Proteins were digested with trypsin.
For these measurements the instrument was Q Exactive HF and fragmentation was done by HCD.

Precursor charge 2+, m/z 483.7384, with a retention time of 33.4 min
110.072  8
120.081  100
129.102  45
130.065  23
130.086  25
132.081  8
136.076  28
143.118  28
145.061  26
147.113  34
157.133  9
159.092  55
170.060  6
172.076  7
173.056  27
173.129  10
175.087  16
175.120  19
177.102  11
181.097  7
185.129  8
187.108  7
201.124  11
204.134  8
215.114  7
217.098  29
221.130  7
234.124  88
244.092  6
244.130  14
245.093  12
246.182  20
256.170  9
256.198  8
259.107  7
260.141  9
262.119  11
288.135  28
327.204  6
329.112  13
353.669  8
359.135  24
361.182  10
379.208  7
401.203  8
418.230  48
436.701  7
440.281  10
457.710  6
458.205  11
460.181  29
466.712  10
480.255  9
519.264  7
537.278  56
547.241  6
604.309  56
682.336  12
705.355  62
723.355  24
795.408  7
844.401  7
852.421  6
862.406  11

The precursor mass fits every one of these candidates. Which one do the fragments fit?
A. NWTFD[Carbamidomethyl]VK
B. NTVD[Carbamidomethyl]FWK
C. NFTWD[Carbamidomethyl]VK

It's C: NFTWD[Carbamidomethyl]VK.

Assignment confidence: 0.90
What each peak is:
| m/z | ion |
|---|---|
| 120.081 | immonium F |
| 234.124 | a2 |
| 705.355 | y5 |
| 604.309 | y4 |
| 159.092 | immonium W |
| 418.230 | y3 |
| 129.102 | y1-H2O |
| 147.113 | y1 |
| 460.181 | TWD[Carbamidomethyl] internal |
| 288.135 | TW internal |
| 130.086 | y1-NH3 |
| 359.135 | WD[Carbamidomethyl] internal |
| 246.182 | y2 |
| 245.093 | b2-NH3 |
| 458.205 | WD[Carbamidomethyl]V internal |
| 262.119 | b2 |
| 260.141 | TW-CO internal |
| 401.203 | y3-NH3 |
| 852.421 | y6 |